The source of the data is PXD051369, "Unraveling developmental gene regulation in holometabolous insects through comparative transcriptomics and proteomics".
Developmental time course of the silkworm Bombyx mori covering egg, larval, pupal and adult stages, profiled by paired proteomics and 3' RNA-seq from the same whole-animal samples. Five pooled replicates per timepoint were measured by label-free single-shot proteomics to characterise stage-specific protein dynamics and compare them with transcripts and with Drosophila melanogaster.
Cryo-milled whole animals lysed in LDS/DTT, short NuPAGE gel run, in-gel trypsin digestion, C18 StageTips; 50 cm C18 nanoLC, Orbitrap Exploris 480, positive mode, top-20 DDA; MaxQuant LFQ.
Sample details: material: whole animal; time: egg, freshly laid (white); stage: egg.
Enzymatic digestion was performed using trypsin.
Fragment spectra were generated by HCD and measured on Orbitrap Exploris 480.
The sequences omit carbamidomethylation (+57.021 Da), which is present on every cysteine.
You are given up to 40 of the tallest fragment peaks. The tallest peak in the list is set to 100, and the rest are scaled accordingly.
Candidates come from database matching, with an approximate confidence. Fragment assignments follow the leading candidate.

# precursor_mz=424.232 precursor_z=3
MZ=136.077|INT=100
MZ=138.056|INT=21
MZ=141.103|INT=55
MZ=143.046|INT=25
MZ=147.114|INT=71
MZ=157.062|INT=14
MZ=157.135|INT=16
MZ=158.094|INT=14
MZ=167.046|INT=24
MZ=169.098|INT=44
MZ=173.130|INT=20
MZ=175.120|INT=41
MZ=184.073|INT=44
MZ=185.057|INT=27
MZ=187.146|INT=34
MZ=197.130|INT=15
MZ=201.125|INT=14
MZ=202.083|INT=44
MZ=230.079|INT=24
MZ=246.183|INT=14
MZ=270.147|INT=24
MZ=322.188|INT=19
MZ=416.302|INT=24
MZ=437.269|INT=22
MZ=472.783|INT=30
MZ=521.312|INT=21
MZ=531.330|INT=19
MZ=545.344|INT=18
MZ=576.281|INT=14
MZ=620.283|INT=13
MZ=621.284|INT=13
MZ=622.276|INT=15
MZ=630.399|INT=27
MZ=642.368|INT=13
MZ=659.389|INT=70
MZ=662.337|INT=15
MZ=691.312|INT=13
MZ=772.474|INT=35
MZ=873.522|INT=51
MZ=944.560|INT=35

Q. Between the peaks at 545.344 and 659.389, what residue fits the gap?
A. It works out to 114.045, which fits asparagine (N) (residue mass 114.043).

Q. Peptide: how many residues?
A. It has 11 residues.

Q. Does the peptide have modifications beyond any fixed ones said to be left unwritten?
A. Nope.

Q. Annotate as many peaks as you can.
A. 147.114 y1 | 202.083 a2 | 230.079 b2 | 270.147 internal PAT | 416.302 y3 | 437.269 y7++ | 472.783 y8++ | 521.312 y9++ | 545.344 y4 | 642.368 y5-NH3 | 659.389 y5 | 772.474 y6 | 873.522 y7 | 944.560 y8

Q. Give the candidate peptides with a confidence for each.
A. NDPATINELRK
Confidence in the match: 0.99
Could also be: nothing close